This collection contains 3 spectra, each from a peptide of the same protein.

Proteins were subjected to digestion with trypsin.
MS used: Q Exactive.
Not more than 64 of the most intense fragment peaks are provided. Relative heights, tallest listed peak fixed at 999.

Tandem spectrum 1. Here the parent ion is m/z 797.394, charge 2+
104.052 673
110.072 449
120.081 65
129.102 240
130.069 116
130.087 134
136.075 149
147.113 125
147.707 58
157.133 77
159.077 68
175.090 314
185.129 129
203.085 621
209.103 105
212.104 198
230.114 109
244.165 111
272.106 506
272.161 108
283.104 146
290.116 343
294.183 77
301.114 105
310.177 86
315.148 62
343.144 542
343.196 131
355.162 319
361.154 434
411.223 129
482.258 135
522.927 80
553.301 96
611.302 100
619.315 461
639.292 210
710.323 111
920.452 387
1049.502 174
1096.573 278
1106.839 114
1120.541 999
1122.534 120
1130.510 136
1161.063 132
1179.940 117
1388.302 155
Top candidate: MASAIAEGMLHATYK
Estimated probability: 0.99
Lower-ranked matches: -
Annotation:
104.052 673 imm M
110.072 449 imm H
120.081 65 unknown
129.102 240 y1-H2O
130.069 116 unknown
130.087 134 y1-NH3
136.075 149 imm Y
147.113 125 y1
147.707 58 unknown
157.133 77 internal-AI-CO
159.077 68 internal-AS
175.090 314 a2
185.129 129 internal-AI
203.085 621 b2
209.103 105 internal-HA
212.104 198 internal-ASA-H2O
230.114 109 internal-ASA
244.165 111 unknown
272.106 506 b3-H2O
272.161 108 internal-SAI
283.104 146 unknown
290.116 343 b3
294.183 77 unknown
301.114 105 unknown
310.177 86 y2
315.148 62 unknown
343.144 542 b4-H2O
343.196 131 internal-ASAI
355.162 319 unknown
361.154 434 b4
411.223 129 y3
482.258 135 y4
522.927 80 unknown
553.301 96 unknown
611.302 100 unknown
619.315 461 y5
639.292 210 unknown
710.323 111 unknown
920.452 387 y8
1049.502 174 y9
1096.573 278 unknown
1106.839 114 unknown
1120.541 999 y10
1122.534 120 unknown
1130.510 136 unknown
1161.063 132 unknown
1179.940 117 unknown
1388.302 155 unknown

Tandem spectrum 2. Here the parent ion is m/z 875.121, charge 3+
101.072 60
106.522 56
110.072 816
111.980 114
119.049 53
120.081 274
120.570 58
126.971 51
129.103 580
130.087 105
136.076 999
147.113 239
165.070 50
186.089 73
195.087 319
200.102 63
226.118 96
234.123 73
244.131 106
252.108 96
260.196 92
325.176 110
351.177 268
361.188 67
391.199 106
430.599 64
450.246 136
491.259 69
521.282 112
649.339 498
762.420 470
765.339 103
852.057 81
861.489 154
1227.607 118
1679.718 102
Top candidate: HGGVVAQLVYEDKIEGDYLNYLK
Estimated probability: 0.99
Lower-ranked matches: -
Annotation:
101.072 60 imm Q
106.522 56 unknown
110.072 816 imm H
111.980 114 unknown
119.049 53 unknown
120.081 274 unknown
120.570 58 unknown
126.971 51 unknown
129.103 580 y1-H2O
130.087 105 y1-NH3
136.076 999 imm Y
147.113 239 y1
165.070 50 unknown
186.089 73 unknown
195.087 319 b2
200.102 63 internal-AQ
226.118 96 unknown
234.123 73 unknown
244.131 106 internal-DK
252.108 96 b3
260.196 92 y2
325.176 110 b7(2+)
351.177 268 b4
361.188 67 unknown
391.199 106 internal-YLN
430.599 64 unknown
450.246 136 b5
491.259 69 unknown
521.282 112 b6
649.339 498 b7
762.420 470 b8
765.339 103 unknown
852.057 81 unknown
861.489 154 b9
1227.607 118 y10
1679.718 102 unknown

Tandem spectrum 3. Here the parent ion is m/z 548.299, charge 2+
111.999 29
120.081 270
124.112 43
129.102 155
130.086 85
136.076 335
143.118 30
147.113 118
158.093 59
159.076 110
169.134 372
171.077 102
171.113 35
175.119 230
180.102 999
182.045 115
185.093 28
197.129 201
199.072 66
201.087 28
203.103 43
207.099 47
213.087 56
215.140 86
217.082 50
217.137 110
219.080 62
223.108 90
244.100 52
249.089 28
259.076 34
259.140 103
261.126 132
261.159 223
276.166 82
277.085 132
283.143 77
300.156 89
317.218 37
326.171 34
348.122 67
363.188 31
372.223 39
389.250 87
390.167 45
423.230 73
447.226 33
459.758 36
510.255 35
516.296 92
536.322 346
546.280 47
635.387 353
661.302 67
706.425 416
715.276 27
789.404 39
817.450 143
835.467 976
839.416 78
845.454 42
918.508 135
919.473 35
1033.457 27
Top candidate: LM[Oxidation]EAVFLTR
Estimated probability: 0.99
Lower-ranked matches: -
Annotation:
111.999 29 unknown
120.081 270 imm F
124.112 43 unknown
129.102 155 unknown
130.086 85 unknown
136.076 335 unknown
143.118 30 unknown
147.113 118 unknown
158.093 59 y1-NH3
159.076 110 unknown
169.134 372 unknown
171.077 102 unknown
171.113 35 unknown
175.119 230 y1
180.102 999 unknown
182.045 115 unknown
185.093 28 unknown
197.129 201 b2-CH4SO
199.072 66 unknown
201.087 28 unknown
203.103 43 unknown
207.099 47 unknown
213.087 56 unknown
215.140 86 unknown
217.082 50 unknown
217.137 110 unknown
219.080 62 unknown
223.108 90 unknown
244.100 52 unknown
249.089 28 unknown
259.076 34 unknown
259.140 103 y2-NH3
261.126 132 b2
261.159 223 unknown
276.166 82 y2
277.085 132 unknown
283.143 77 unknown
300.156 89 internal-EAV
317.218 37 unknown
326.171 34 b3-CH4SO
348.122 67 internal-M[Oxidation]EA
363.188 31 unknown
372.223 39 y3-NH3
389.250 87 y3
390.167 45 b3
423.230 73 unknown
447.226 33 internal-EAVF
459.758 36 unknown
510.255 35 unknown
516.296 92 precursor-CH4SO(2+)
536.322 346 y4
546.280 47 unknown
635.387 353 y5
661.302 67 unknown
706.425 416 y6
715.276 27 unknown
789.404 39 unknown
817.450 143 y7-H2O
835.467 976 y7
839.416 78 unknown
845.454 42 unknown
918.508 135 y8-CH4SO
919.473 35 unknown
1033.457 27 unknown

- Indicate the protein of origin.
  Probable cytosol aminopeptidase (pepA, S5ZYP5, Treponema pedis).

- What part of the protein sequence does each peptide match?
  HGGVVAQLVYEDKIEGDYLNYLK (8-30), MASAIAEGMLHATYK (103-117), LMEAVFLTR (155-163).

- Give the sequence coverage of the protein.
  Covered: 47 of 476 residues = 10%.